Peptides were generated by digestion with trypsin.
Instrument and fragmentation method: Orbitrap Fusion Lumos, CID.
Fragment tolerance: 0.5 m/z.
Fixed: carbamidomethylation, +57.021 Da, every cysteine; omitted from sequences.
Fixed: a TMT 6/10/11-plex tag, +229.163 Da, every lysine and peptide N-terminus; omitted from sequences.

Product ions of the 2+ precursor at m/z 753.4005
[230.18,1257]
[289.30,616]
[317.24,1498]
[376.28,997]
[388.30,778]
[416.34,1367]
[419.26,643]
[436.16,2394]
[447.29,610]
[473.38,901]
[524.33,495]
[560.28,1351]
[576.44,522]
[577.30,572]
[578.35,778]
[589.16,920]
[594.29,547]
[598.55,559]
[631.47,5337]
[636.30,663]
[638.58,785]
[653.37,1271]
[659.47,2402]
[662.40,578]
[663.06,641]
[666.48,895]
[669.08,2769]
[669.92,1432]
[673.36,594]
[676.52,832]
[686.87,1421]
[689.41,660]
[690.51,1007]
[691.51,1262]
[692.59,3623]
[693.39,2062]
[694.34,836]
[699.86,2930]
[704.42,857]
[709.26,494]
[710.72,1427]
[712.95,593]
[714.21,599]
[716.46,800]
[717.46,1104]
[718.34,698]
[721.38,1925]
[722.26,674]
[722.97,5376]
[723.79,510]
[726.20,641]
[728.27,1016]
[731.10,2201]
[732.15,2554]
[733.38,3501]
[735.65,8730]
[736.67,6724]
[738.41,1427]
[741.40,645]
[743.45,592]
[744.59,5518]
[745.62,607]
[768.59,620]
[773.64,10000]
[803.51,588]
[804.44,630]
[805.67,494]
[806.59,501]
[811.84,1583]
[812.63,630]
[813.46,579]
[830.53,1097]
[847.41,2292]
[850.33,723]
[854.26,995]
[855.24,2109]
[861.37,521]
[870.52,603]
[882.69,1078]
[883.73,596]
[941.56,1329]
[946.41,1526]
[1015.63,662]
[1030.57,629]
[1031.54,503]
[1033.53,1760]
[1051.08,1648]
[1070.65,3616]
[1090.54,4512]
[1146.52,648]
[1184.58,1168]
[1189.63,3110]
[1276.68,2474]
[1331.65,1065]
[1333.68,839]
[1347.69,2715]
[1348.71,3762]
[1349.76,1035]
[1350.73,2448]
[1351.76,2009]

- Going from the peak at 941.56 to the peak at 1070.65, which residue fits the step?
  Between the peaks lies a gap of 129.09, matching glutamate (E), for which the residue mass is 129.04.

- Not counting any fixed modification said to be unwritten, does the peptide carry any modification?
  Modifications to report: none.

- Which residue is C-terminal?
  R, that is, arginine.

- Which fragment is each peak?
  [(436.16, "y3 +NFR"), (636.30, "y5 +AE"), (733.38, "y6 +P"), (847.41, "y7 +N"), (946.41, "y8 +V"), (1033.53, "y9 +S"), (1090.54, "y10 +G"), (1189.63, "y11 +V"), (317.24, "b1 +S"), (416.34, "b2 +V"), (473.38, "b3 +G"), (560.28, "b4 +S"), (659.47, "b5 +V"), (773.64, "b6 +N"), (870.52, "b7 +P"), (941.56, "b8 +A"), (1070.65, "b9 +E"), (1184.58, "b10 +N"), (1331.65, "b11 +F"), (419.26, "y3-NH3"), (1015.63, "y9-H2O"), (289.30, "a1"), (388.30, "a2"), (631.47, "a5"), (744.59, "precursor-H2O²⁺")]

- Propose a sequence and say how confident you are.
  SVGSVNPAENFR, probability 99%

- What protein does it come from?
  X-ray repair cross-complementing protein 5 (XRCC5, P13010), residues 588 to 599.

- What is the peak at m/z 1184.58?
  m/z 1184.58 represents b10, namely the first 10 residues (SVGSVNPAEN), charge 1+.

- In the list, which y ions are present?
  y3, y5, y6, y7, y8, y9, y10 and y11.

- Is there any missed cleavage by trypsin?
  Missed cleavages: none.